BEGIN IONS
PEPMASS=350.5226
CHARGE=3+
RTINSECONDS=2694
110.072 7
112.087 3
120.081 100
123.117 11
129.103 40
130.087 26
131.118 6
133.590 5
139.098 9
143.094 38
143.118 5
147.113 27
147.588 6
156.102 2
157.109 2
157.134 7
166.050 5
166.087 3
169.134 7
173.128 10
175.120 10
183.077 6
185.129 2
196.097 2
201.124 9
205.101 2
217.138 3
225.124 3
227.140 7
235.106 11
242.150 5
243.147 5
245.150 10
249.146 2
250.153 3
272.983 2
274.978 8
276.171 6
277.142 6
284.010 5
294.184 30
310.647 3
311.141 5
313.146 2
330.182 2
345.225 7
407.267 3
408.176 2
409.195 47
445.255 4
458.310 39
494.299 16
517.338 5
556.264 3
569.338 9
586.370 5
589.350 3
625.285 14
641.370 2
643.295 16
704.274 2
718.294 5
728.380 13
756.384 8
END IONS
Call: RHDFSLFK
Estimated probability: 99%
Close rivals: nothing close
Molecular formula: C49H72N14O12
Theoretical neutral mass: 1048.5454 Da
From protein: Metal transporter CNNM1 (CNNM1, Q9NRU3)
Organism: Homo sapiens
Precursor neutral mass: 1048.546 Da
Residues the ladder does not order: R1-H2
Peak identities:
| m/z | ion |
|---|---|
| 110.072 | H immonium |
| 112.087 | R-NH3 immonium |
| 120.081 | F immonium |
| 129.103 | y1-H2O |
| 130.087 | y1-NH3 |
| 147.113 | y1 |
| 147.588 | b2++ |
| 173.128 | SL-CO internal |
| 196.097 | b3-H2O++ |
| 201.124 | SL internal |
| 205.101 | b3++ |
| 235.106 | FS internal |
| 276.171 | y2-H2O |
| 277.142 | b2-NH3 |
| 294.184 | y2 |
| 313.146 | b5-H2O++ |
| 407.267 | y3 |
| 409.195 | b3 |
| 494.299 | y4 |
| 556.264 | b4 |
| 625.285 | b5-H2O |
| 641.370 | y5 |
| 643.295 | b5 |
| 756.384 | b6 |

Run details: The sample was taken from Homo sapiens. Proteolysis: trypsin. The peptide ions were fragmented by HCD.